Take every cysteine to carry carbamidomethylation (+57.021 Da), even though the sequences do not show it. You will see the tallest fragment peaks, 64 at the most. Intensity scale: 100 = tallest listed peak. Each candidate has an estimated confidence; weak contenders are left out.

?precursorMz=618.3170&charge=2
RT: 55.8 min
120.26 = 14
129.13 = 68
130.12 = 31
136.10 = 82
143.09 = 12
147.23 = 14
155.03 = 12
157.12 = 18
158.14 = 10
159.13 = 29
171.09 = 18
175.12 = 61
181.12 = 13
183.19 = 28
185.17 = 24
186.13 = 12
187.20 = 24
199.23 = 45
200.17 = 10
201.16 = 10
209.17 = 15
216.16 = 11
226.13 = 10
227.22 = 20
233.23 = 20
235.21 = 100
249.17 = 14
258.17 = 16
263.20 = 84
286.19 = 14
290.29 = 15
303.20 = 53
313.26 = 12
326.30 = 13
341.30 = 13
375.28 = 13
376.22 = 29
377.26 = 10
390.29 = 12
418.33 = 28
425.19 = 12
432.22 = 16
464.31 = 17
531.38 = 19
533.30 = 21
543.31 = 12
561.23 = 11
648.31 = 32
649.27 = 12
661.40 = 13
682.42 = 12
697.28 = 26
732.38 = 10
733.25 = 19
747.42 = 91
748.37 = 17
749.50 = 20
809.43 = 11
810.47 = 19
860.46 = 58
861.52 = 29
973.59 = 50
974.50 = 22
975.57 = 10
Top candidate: VYLIVDDDGAR
ID confidence: 0.99
PTMs: none
Molecular formula: C54H86N14O19
Calculated monoisotopic mass: 1234.6194 Da
Mass error: +0.1 ppm
Bonds covered: 8 of 10
Order taken from the database: V1-Y2, G9-A10
Interpreted peaks:
136.10: Y immonium
157.12: y1-H2O
175.12: y1
235.21: a2
263.20: b2
286.19: y3-NH3
303.20: y3
376.22: b3
377.26: b3+i
418.33: y4
533.30: y5
648.31: y6
649.27: y6+i
747.42: y7
748.37: y7+i
860.46: y8
861.52: y8+i
973.59: y9
974.50: y9+i

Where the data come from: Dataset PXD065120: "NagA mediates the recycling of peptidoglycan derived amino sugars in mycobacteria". Species sampled: Mycolicibacterium smegmatis. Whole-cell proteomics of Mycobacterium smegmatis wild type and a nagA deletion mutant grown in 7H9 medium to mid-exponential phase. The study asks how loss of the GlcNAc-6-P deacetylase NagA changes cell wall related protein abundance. The sample: material: whole cells; medium: Middlebrook 7H9; time: mid-exponential phase (OD600 0.8); genotype: wild type. Enzyme: trypsin. Which instrument? Orbitrap Fusion. Low-resolution MS/MS; allow 0.5 m/z on fragment masses.